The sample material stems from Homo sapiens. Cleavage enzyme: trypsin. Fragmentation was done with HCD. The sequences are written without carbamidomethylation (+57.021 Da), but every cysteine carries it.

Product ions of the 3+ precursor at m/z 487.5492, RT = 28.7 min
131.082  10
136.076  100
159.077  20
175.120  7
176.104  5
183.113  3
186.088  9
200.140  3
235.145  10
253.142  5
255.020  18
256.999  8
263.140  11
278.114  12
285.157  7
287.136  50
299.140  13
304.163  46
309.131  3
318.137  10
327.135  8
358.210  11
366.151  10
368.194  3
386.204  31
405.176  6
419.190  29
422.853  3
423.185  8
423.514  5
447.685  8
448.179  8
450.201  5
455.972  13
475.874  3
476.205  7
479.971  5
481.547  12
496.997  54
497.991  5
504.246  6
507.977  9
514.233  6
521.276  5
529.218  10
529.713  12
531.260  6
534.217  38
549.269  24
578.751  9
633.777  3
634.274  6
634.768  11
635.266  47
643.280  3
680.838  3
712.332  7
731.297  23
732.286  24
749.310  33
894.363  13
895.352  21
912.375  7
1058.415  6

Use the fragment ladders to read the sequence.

Precursor neutral mass is 1459.626 Da (m/z 487.5492, charge state 3+).

y ions, from the C-terminus, starting at water plus a proton (19.018):
y1 175.120: +156.102 = R
y2 304.163: +129.043 = E
y3 419.190: +115.027 = D
y4 534.217: +115.027 = D
y5 635.266: +101.049 = T
y6 749.310: +114.044 = N
y7 912.375: +163.065 = Y
Step from the last y ion to MH+: 548.26 = residues not identified by this step

b series (read from the N-terminus; start 1.007, a proton):
b2 159.077: +158.070 = a gap, perhaps A + S, or G + T
b3 287.136: +128.059 = Q
b4 386.204: +99.068 = V
b5 549.269: +163.065 = Y
b6 712.332: +163.063 = Y

Reading, N- to C-terminus: [158.070]QVYYNTDDER (unresolved stretches are given as masses).

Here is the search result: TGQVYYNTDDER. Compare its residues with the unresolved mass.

TG accounts for the 158.070 gap (calc. 158.069).
The peptide's calculated mass is 1459.622 Da.

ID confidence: 99%
Matched peaks: a2+ at 131.08, Y immonium at 136.08, b2+ at 159.08, y1+ at 175.12, internal GQ at 186.09, internal VY-CO at 235.15, internal VY at 263.14, internal YN at 278.11, internal GQV at 285.16, b3+ at 287.14, internal YY-CO at 299.14, y2+ at 304.16, y5-H2O++ at 309.13, y5++ at 318.14, internal YY at 327.14, a4+ at 358.21, y6-H2O++ at 366.15, b4-H2O+ at 368.19, b4+ at 386.20, y3+ at 419.19, y7-H2O++ at 447.69, y7-NH3++ at 448.18, prec-H2O+++ at 481.55, a5+ at 521.28, y8-H2O++ at 529.22, y8-NH3++ at 529.71, b5-H2O+ at 531.26, y4+ at 534.22, b5+ at 549.27, y9-H2O++ at 578.75, y5+ at 635.27, b6+ at 712.33, y6-H2O+ at 731.30, y6-NH3+ at 732.29, y6+ at 749.31, y7-H2O+ at 894.36, y7-NH3+ at 895.35, y7+ at 912.38, y8-NH3+ at 1058.42